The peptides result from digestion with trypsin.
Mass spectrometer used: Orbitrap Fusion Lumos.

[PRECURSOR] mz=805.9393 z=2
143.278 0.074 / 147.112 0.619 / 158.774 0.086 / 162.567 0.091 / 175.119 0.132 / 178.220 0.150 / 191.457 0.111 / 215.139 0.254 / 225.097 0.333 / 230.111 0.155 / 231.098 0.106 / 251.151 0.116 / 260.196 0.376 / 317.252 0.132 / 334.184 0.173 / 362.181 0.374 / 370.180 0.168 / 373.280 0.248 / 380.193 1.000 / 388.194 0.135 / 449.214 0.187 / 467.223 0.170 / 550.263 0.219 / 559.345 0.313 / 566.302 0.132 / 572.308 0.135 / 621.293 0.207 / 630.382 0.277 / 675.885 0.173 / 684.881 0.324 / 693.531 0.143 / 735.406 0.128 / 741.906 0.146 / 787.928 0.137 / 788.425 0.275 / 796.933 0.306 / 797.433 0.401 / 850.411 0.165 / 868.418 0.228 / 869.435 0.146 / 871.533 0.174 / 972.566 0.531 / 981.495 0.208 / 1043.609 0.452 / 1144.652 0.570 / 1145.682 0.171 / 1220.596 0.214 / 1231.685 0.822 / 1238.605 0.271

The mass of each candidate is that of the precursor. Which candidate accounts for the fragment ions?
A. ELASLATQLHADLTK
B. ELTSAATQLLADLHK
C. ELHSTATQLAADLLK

Option C. Counting the matched b and y ions gives 2 for A, 2 for B and 16 for C.

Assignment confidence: firm, 99%
Peak annotations:
| m/z | ion |
|---|---|
| 147.112 | y1 |
| 215.139 | a2 |
| 225.097 | internal HS |
| 230.111 | internal TQ |
| 251.151 | internal LH |
| 260.196 | y2 |
| 362.181 | b3-H2O |
| 373.280 | y3 |
| 380.193 | b3 |
| 449.214 | b4-H2O |
| 467.223 | b4 |
| 550.263 | b5-H2O |
| 559.345 | y5 |
| 621.293 | b6-H2O |
| 630.382 | y6 |
| 675.885 | y13-H2O^2 |
| 684.881 | y13^2 |
| 796.933 | precursor-H2O^2 |
| 797.433 | precursor-NH3^2 |
| 850.411 | b8-H2O |
| 868.418 | b8 |
| 871.533 | y8 |
| 972.566 | y9 |
| 981.495 | b9 |
| 1043.609 | y10 |
| 1144.652 | y11 |
| 1220.596 | b12-H2O |
| 1231.685 | y12 |
| 1238.605 | b12 |